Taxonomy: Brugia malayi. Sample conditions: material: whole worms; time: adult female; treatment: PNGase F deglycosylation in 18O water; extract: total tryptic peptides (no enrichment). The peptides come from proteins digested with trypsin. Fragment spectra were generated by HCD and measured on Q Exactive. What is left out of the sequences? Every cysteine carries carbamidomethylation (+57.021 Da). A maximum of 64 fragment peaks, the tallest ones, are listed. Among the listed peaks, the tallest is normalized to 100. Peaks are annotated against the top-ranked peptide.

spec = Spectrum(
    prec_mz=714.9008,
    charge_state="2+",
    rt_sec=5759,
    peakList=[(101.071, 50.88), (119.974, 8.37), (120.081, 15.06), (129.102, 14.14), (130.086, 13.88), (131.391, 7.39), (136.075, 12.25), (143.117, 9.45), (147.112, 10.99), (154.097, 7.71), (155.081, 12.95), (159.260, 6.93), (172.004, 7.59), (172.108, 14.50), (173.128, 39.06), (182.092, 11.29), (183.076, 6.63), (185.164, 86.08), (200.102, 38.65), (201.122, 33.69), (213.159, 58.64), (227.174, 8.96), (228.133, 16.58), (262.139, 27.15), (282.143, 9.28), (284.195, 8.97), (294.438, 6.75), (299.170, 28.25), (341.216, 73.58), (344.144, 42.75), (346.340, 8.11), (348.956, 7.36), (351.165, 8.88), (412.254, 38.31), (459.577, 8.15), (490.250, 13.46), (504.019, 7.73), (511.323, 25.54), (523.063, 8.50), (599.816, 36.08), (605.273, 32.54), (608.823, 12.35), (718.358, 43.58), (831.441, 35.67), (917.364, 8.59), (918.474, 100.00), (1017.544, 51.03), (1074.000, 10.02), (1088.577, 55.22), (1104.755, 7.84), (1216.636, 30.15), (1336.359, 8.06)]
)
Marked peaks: y1 147.112, y2 262.139, y4 490.250, y5 605.273, y6 718.358, y7 831.441, y8 918.474, y9 1017.544, y10 1088.577, y11 1216.636, y11 2+ 608.823, b2 213.159, b3 341.216, b4 412.254, b5 511.323, y1-H2O 129.102, y1-NH3 130.086, y11-H2O 2+ 599.816, a2 185.164, internal QA-CO 172.108, internal SL-CO 173.128, internal QA 200.102, internal SL 201.122, internal LL 227.174, internal VQ 228.133, internal VQA 299.170, internal LDD 344.144, immonium Q 101.071
Rank 1: IVQAVSLLDDLDK
ID confidence: 0.99
Monoisotopic mass: 1427.7872 Da
Matched intensity: 83%
Backbone bonds with an ion: 10 of 12
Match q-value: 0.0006
Measured neutral mass: 1427.787 Da
Order not fixed by the main ion series: I1-V2, D10-L11